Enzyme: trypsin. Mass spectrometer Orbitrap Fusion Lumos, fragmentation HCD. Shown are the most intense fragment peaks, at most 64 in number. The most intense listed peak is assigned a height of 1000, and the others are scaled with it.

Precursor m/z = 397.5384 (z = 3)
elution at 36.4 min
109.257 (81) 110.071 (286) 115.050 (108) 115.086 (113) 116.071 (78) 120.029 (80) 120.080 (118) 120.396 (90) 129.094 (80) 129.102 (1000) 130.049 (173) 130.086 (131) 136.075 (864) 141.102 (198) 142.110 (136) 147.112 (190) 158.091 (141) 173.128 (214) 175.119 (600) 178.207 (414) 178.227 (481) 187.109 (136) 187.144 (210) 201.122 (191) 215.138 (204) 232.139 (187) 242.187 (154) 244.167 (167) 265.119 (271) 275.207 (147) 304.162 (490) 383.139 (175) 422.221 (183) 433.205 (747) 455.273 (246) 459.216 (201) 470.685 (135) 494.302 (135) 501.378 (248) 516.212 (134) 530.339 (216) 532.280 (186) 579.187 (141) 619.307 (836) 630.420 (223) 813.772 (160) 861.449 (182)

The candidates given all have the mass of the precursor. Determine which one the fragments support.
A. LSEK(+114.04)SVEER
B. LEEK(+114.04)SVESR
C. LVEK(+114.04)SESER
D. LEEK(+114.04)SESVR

Selected: A, LSEK(+114.04)SVEER. Matched b and y ion counts: 7 for A, 1 for B, 2 for C and 2 for D.

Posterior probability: 0.99
Labelled peaks:
158.091	y1-NH3
173.128	a2
175.119	y1
201.122	b2
304.162	y2
422.221	y6-H2O^2
433.205	y3
532.280	y4
619.307	y5
861.449	y6